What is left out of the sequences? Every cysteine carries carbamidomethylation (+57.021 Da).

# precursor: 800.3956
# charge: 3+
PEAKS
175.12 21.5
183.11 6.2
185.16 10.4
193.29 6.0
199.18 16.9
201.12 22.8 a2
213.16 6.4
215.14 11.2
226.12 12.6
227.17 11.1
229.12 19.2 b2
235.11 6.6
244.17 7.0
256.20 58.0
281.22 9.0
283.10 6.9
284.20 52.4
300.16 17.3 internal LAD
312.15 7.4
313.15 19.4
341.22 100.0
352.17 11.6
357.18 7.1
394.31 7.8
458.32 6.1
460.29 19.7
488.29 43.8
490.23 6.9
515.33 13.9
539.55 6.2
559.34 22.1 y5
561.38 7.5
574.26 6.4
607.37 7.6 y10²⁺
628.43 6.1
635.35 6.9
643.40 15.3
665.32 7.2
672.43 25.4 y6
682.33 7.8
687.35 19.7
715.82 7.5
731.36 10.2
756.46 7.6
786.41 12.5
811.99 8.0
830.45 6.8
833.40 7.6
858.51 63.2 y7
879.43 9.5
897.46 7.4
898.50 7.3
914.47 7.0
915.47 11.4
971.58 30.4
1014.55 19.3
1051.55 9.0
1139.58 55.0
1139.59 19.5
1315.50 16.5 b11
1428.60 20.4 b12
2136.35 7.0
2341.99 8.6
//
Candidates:
  LDSNALHCDCELLWLADLLK	90%
Modified residues: only the fixed ones; Monoisotopic mass: 2398.1661 Da; Error: -0.5 ppm; Cleavages seen: 7 of 19; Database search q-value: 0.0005; Protein: Peroxidasin homolog (pxdn, A0AC58HP50); Neutral mass: 2398.165 Da; Order not fixed by the main ion series: L1-D2, S3-C10, A16-K20

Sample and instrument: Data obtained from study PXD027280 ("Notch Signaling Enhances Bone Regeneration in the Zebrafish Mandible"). The sample was obtained from Danio rerio. The study asks how Notch signaling affects bone regeneration after mandibular injury in zebrafish, using pharmacological Notch inhibition and conditional transgenic Notch stimulation. Proteomics of the regenerating mandible tissue was used to examine how Notch shapes the metabolic landscape of the callus. Sample conditions: material: regenerating mandible tissue. Proteins were proteolysed with trypsin. Spectrometer: Q Exactive HF. Processing: isotope clusters collapsed and converted to charge 1; other peaks left as measured.